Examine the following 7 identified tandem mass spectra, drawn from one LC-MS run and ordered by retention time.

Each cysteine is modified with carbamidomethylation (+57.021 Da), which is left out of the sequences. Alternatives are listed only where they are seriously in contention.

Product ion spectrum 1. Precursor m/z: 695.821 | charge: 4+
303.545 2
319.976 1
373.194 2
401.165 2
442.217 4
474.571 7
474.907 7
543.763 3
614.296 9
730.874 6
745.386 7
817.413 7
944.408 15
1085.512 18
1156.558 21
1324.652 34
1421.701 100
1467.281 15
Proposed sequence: AEGEDKDAAGASDAAPPAAGPDAPKESER
Confidence in the match: high
Modifications: none | Monoisotopic mass: 2779.2533 Da | Observed mass: 2779.255 Da | Order not shown by the fragments: A1-G10, A11-A15, G20-A23, P24-R29
Marked peaks:
- y6^2, 373.194
- y13^3, 442.217
- y14^3, 474.571
- y14^3+i, 474.907
- y12^2, 614.296
- y6, 745.386
- b10, 944.408
- y10, 1085.512
- y11, 1156.558
- y13, 1324.652
- y14, 1421.701

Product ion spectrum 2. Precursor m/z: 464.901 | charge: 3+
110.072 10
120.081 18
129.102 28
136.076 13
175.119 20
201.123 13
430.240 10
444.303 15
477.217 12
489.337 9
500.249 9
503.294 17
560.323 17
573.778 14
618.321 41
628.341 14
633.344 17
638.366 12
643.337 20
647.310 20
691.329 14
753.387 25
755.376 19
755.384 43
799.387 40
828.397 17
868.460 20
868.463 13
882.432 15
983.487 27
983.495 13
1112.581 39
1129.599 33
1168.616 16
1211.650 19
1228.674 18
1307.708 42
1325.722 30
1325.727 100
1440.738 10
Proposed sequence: VFYDLHDAREK
Confidence in the match: very high
Modifications: none | Monoisotopic mass: 1391.6834 Da | Observed mass: 1391.681 Da | Order not shown by the fragments: A8-K11
Marked peaks:
- immonium H, 110.072
- immonium F, 120.081
- y1-18, 129.102
- immonium Y, 136.076
- y4, 503.294
- y9^2, 573.778
- y5, 618.321
- y10^2, 647.310
- y6, 755.376
- y7, 868.463
- y8, 983.487

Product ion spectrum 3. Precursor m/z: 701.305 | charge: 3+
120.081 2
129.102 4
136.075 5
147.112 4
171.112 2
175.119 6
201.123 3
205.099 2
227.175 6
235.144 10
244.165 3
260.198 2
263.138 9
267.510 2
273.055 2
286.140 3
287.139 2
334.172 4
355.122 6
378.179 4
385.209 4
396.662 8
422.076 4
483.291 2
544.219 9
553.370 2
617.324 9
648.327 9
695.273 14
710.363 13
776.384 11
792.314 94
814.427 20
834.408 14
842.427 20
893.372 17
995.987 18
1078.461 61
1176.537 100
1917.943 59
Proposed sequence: VYAFGGAPTCGQTPSDDCAK
Confidence in the match: high
Modifications: only the fixed ones | Monoisotopic mass: 2100.8881 Da | Observed mass: 2100.893 Da | Order not shown by the fragments: V1-Y2, F4-C10, G11-Q12, S15-D17, C18-A19
Marked peaks:
- immonium F, 120.081
- y1-18, 129.102
- immonium Y, 136.075
- y1, 147.112
- y2-17, 201.123
- internal-FG, 205.099
- a2, 235.144
- b2, 263.138
- internal-TPS, 286.140
- b3, 334.172
- y3, 378.179
- y7^2, 396.662
- internal-PTCGQ, 544.219
- y6, 695.273
- y7, 792.314
- y8, 893.372
- y10, 1078.461

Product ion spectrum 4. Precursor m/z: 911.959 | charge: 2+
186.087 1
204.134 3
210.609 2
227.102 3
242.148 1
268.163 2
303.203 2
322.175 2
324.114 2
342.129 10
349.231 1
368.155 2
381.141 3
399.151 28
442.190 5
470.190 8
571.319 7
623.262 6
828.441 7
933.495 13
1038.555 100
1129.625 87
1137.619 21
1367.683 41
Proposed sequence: [Gln->pyro-Glu]-QLPEDGAPVANTTATAVGK
Confidence in the match: high
Modifications: cyclisation to pyroglutamate on the N-terminus | Monoisotopic mass: 1821.9109 Da | Observed mass: 1821.903 Da | Order not shown by the fragments: Q1-P3, E4-G6, P8-V9, A10-A16, G18-K19
Marked peaks:
- y2, 204.134
- internal-APV, 268.163
- y3, 303.203
- b3, 322.175
- internal-PED, 342.129
- internal-PEDG, 399.151
- internal-PEDGA, 470.190
- b6, 623.262
- y10, 933.495
- y12, 1129.625

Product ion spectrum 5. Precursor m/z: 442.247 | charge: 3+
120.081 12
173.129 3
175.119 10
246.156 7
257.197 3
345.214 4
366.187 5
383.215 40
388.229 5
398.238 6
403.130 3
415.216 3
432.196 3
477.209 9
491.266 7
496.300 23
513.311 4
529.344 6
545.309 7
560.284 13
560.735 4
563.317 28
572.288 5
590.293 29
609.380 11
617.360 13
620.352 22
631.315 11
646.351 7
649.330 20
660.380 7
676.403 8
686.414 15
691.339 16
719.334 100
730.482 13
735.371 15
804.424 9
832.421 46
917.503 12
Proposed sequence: KGTGFSALFATPK
Confidence in the match: high
Modifications: none | Monoisotopic mass: 1323.7187 Da | Observed mass: 1323.719 Da | Order not shown by the fragments: K1-F5, S6-A7, F9-A10, T11-K13
Marked peaks:
- immonium F, 120.081
- y3, 345.214
- y4-18, 398.238
- b5, 491.266
- y5-18, 545.309
- b6-18, 560.284
- y5, 563.317
- b7-18, 631.315
- b7, 649.330
- y6, 676.403

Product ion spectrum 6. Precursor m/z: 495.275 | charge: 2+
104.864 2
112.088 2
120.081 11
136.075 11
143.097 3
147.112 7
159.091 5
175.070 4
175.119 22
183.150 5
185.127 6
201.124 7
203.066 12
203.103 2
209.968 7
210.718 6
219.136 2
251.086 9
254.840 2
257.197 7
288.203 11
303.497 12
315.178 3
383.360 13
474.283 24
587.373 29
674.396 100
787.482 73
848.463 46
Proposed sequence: SDLSLWLR
Confidence in the match: very high
Modifications: none | Monoisotopic mass: 988.5342 Da | Observed mass: 988.535 Da | Order not shown by the fragments: S1-D2
Marked peaks:
- immonium R-17, 112.088
- immonium W, 159.091
- a2, 175.070
- y1, 175.119
- internal-LS, 201.124
- b2, 203.066
- y2, 288.203
- y3, 474.283
- y4, 587.373
- y5, 674.396
- y6, 787.482

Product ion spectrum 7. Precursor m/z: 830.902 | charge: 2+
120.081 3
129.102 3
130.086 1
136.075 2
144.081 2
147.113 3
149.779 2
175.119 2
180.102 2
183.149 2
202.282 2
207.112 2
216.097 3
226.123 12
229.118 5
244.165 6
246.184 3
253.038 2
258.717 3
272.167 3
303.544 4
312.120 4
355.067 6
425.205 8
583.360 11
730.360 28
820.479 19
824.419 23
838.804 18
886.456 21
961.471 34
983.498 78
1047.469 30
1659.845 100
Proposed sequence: [Gln->pyro-Glu]-QAEIFQHFASDSAVK
Confidence in the match: high
Modifications: cyclisation to pyroglutamate on the N-terminus | Monoisotopic mass: 1659.7893 Da | Observed mass: 1659.789 Da | Order not shown by the fragments: Q1-E3, F5-Q6, F8-A13
Marked peaks:
- immonium F, 120.081
- y1-18, 129.102
- y1-17, 130.086
- y1, 147.113
- y2, 246.184
- b3, 312.120
- b4, 425.205
- y8, 824.419
- y9, 961.471

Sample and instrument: Organism of origin: Chlamydomonas reinhardtii. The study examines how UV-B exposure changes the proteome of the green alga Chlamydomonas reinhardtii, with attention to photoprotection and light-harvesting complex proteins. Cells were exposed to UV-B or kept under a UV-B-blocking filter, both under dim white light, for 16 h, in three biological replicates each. Experimental condition: material: cells, membrane-enriched pellet; treatment: control (UV-B blocked); time: 16 h; medium: High Salt Medium. The digestion used trypsin. Measurements were performed with Q Exactive HF as the instrument.